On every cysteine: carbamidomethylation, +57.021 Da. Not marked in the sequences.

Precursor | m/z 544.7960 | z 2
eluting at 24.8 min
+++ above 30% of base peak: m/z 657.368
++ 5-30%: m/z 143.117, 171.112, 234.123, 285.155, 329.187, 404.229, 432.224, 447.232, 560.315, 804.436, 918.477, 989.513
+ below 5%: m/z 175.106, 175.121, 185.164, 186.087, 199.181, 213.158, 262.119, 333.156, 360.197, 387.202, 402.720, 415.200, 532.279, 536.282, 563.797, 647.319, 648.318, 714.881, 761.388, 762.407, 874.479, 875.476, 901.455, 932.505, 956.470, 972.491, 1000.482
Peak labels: 175.121 -> y1 | 360.197 -> y3 | 447.232 -> y4 | 560.315 -> y5 | 657.368 -> y6 | 329.187 -> y6^2+ | 804.436 -> y7 | 402.720 -> y7^2+ | 918.477 -> y8 | 989.513 -> y9 | 171.112 -> b2 | 285.155 -> b3 | 432.224 -> b4 | 901.455 -> y8-NH3 | 972.491 -> y9-NH3 | 415.200 -> b4-NH3 | 143.117 -> a2 | 404.229 -> a4 | 536.282 -> parent-NH3^2+ | 186.087 -> AN internal | 234.123 -> NF-CO internal | 262.119 -> NF internal | 333.156 -> ANF internal
Peptide matches:
* VANFPISGQR, high, 99%
PTMs: none | Calculated monoisotopic mass: 1087.5774 Da | Error: +0.0 ppm | Share of listed intensity explained: 88% | Cleavages seen: 8 of 9 | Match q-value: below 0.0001 | Cleavage: one end was not made by the enzyme

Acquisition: Derived from Ferrimicrobium acidiphilum DSM 19497. Sample details: strain: DSM 19497; material: cells. The digesting enzyme was trypsin. The measurements used Orbitrap Fusion as the mass spectrometer and HCD for fragmentation.